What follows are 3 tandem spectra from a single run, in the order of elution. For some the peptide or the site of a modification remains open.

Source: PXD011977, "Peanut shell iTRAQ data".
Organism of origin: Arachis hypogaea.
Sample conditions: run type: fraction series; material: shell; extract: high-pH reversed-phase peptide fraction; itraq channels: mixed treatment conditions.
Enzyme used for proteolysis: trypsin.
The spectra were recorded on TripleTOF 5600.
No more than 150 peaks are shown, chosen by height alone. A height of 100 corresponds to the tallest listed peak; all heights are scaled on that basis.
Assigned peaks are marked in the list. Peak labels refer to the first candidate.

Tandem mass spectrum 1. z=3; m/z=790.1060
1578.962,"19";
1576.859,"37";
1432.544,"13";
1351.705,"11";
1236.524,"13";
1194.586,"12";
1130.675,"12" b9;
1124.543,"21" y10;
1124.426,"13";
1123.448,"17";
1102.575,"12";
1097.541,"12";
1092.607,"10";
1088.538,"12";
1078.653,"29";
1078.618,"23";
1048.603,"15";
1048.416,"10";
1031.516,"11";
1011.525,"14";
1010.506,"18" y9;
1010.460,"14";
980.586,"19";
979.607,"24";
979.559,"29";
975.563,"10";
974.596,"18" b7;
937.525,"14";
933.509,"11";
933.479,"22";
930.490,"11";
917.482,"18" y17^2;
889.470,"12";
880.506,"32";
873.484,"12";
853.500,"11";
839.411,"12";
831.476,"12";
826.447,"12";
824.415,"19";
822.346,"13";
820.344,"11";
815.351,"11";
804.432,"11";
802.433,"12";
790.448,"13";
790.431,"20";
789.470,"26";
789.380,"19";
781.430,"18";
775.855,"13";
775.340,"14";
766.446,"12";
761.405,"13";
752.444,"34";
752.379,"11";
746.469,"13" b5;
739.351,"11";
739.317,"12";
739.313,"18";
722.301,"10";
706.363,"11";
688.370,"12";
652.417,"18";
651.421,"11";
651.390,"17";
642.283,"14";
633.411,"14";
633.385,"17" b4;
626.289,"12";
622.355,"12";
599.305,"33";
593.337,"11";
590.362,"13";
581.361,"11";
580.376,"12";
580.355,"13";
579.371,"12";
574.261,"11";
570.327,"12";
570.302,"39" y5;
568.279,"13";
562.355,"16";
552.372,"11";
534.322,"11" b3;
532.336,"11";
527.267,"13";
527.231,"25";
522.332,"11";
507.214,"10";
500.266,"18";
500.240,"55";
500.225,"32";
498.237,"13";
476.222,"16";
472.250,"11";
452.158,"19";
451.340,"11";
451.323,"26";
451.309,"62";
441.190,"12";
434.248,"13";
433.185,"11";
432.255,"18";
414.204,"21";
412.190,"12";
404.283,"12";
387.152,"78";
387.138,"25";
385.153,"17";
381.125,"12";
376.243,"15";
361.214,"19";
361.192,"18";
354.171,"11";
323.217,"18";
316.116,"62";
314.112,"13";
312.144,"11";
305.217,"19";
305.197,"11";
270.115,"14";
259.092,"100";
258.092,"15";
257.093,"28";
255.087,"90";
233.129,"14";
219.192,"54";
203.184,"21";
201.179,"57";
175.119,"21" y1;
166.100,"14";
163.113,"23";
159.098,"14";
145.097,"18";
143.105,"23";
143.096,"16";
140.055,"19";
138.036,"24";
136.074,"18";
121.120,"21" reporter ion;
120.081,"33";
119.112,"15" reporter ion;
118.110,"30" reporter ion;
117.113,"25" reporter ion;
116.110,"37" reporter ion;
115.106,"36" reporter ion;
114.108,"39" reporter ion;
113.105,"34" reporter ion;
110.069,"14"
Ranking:
1. (itraq8)-TGAVIIDVGINPVEDPNSPR isolated at M+1 0.50

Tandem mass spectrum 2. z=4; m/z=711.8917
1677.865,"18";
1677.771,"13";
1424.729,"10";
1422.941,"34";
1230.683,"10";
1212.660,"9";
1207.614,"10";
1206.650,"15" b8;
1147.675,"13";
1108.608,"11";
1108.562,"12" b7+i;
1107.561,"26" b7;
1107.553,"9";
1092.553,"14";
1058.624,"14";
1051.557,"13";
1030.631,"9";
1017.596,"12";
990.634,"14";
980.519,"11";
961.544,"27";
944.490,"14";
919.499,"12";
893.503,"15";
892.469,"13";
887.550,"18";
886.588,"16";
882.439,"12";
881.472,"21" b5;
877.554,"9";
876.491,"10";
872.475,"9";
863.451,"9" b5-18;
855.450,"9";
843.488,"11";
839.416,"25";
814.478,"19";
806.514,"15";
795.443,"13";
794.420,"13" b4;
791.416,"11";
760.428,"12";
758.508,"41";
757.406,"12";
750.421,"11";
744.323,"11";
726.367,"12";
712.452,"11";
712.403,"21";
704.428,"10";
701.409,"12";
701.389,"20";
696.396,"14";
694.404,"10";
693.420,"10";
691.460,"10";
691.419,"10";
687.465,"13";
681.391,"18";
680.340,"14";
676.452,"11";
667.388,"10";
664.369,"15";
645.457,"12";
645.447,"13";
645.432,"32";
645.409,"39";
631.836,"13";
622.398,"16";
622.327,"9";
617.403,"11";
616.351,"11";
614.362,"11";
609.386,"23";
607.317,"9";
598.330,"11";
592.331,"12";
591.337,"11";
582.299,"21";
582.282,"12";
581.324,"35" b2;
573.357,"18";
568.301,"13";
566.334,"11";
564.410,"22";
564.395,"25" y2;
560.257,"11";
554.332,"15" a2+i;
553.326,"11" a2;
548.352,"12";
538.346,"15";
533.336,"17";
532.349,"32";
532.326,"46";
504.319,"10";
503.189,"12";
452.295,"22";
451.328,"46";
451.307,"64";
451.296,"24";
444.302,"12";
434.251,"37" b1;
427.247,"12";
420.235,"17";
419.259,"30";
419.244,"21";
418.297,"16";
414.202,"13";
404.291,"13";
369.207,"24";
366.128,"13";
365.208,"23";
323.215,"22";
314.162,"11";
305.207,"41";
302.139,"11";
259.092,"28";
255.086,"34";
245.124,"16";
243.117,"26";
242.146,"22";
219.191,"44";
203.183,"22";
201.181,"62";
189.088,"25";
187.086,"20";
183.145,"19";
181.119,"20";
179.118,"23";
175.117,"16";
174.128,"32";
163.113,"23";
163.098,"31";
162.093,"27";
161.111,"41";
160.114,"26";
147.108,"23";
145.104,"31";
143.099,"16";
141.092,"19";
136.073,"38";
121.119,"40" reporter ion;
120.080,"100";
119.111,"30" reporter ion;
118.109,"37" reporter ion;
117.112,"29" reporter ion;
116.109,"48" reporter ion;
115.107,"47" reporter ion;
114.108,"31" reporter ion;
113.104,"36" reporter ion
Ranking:
1. (itraq8)-EFVNSPEVPFTVDGSEAGILK(itraq8) isolated at M+1 0.45

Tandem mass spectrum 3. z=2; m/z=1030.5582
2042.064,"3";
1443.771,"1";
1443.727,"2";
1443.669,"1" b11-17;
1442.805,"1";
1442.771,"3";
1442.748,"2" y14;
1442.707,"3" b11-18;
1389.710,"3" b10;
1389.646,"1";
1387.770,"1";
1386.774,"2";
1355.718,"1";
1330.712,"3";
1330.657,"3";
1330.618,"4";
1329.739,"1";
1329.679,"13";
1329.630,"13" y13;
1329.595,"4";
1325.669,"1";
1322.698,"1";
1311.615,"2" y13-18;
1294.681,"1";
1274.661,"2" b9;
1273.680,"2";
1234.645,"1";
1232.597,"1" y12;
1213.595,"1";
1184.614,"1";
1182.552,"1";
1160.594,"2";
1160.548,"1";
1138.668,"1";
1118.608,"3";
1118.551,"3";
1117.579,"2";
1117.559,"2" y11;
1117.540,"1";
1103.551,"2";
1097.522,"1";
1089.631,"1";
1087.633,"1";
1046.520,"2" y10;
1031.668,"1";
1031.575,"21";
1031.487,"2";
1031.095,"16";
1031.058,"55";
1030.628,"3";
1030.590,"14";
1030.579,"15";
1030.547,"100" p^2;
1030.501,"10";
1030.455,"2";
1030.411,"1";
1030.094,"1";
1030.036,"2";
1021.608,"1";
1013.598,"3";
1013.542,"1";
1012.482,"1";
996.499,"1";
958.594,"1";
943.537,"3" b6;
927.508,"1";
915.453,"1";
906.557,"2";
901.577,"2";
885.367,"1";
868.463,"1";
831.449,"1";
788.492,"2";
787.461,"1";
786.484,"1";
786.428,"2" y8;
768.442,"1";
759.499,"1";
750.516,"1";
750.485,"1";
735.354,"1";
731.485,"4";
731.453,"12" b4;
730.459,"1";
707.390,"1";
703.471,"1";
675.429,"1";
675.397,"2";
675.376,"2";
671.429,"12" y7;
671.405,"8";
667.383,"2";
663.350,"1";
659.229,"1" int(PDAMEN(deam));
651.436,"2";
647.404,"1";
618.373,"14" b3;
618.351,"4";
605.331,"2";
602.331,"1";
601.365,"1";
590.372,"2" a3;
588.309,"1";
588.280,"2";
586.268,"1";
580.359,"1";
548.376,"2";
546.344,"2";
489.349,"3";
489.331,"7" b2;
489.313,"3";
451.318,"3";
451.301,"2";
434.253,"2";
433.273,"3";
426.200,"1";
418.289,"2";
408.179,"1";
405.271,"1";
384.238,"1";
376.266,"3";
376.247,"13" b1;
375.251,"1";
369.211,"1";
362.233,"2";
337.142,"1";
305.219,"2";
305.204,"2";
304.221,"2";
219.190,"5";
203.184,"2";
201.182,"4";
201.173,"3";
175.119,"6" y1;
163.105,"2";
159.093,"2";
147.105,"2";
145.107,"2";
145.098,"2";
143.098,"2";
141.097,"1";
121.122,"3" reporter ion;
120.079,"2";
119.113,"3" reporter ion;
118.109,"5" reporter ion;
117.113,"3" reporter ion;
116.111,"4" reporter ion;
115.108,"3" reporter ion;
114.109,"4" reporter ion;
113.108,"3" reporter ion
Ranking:
1. (itraq8)-AIELPDAMEN(deam)AGAALIR 0.98
PTMs: an iTRAQ 8-plex tag on the N-terminus and deamidation on N10 | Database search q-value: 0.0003